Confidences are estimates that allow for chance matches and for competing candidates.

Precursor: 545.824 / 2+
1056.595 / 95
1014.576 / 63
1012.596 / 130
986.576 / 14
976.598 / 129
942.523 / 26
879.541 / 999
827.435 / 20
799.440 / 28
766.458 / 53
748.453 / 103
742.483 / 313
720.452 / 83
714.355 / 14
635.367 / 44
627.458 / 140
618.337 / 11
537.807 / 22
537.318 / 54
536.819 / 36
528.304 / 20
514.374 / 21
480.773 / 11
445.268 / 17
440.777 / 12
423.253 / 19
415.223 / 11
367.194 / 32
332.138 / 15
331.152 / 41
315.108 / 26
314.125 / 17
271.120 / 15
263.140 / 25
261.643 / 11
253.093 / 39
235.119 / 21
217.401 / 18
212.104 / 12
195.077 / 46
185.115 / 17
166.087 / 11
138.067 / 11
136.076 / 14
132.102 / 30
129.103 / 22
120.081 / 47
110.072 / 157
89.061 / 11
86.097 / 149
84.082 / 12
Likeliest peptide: NPHDIRLIL
Conf.: tentative, 60%
Alternatives: NPHDIRLLL - doubtful, 35%
The sequence fits with Ile and with Leu.
Measured neutral mass: 1089.633 Da
Peak labels for the leading candidate:
86.097 → immonium L/I
110.072 → immonium H
132.102 → y(1)
195.077 → b(2)-NH3
212.104 → b(2)
235.119 → int(PH)
253.093 → int(HD)
331.152 → b(3)-H2O
332.138 → b(3)-NH3
367.194 → b(6)++
415.223 → b(7)-NH3++
514.374 → y(4)
536.819 → prec-H2O++
627.458 → y(5)
742.483 → y(6)
879.541 → y(7)
942.523 → b(8)-NH3
976.598 → y(8)

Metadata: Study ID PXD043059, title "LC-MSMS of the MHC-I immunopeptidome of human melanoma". The sample was obtained from Homo sapiens. Experimental condition: extract: MHC class I immunoprecipitated peptides. Prep note: protease digestion skipped. Tandem mass spectra were obtained on orbitrap.